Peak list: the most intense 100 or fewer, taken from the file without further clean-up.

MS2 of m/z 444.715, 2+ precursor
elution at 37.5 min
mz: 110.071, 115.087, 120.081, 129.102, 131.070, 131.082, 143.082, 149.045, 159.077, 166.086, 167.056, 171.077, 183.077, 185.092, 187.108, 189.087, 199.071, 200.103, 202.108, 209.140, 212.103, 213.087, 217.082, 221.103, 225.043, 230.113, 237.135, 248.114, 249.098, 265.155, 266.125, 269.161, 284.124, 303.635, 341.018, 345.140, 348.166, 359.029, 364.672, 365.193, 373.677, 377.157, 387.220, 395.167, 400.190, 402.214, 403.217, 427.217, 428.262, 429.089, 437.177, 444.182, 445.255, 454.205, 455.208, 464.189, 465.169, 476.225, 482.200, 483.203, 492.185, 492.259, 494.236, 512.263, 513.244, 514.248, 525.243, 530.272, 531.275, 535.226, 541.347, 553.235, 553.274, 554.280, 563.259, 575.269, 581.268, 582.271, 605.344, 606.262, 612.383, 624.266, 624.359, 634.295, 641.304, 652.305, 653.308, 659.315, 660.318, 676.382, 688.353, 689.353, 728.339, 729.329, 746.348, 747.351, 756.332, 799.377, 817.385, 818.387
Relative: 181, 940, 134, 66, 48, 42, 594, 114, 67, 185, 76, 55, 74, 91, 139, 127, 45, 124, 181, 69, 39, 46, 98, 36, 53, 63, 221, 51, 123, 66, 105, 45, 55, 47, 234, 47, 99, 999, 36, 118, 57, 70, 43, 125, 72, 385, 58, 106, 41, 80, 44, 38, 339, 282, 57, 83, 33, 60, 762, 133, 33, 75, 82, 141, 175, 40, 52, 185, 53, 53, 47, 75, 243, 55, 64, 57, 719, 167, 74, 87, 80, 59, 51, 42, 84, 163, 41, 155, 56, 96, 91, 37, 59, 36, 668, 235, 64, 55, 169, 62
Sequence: AASEQHVF
Probability: 0.99
Other candidates: none
Taxon: Homo sapiens
Neutral mass: 887.415 Da
Order taken from the database: none
Assignments: 115.087 is a2, 482.200 is int(SEQH), 746.348 is y6, 143.082 is b2, 402.214 is y3, 747.351 is y6 M+1, 530.272 is y4, 166.086 is y1, 110.071 is imm H, 513.244 is y4-NH3, 817.385 is y7, 659.315 is y5, 512.263 is y4-H2O, 120.081 is imm F, 483.203 is int(SEQH) M+1, 395.167 is int(EQH), 365.193 is int(QHV), 606.262 is b6-H2O, 641.304 is y5-H2O, 494.236 is int(EQHV), 400.190 is y7-H2O(2+), 377.157 is int(EQH-H2O), 265.155 is y2, 230.113 is b3, 818.387 is y7 M+1, 728.339 is y6-H2O, 403.217 is y3 M+1, 373.677 is y6(2+), 660.318 is y5 M+1, 799.377 is y7-H2O, 531.275 is y4 M+1, 345.140 is int(SEQ), 303.635 is b6-H2O(2+), 514.248 is y4-NH3 M+1, 212.103 is b3-H2O, 364.672 is y6-H2O(2+)

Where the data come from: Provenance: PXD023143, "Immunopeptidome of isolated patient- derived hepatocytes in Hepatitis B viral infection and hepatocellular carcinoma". The biological material was derived from Homo sapiens. The peptides were measured without protease digestion. Setup: Orbitrap Fusion Lumos, HCD.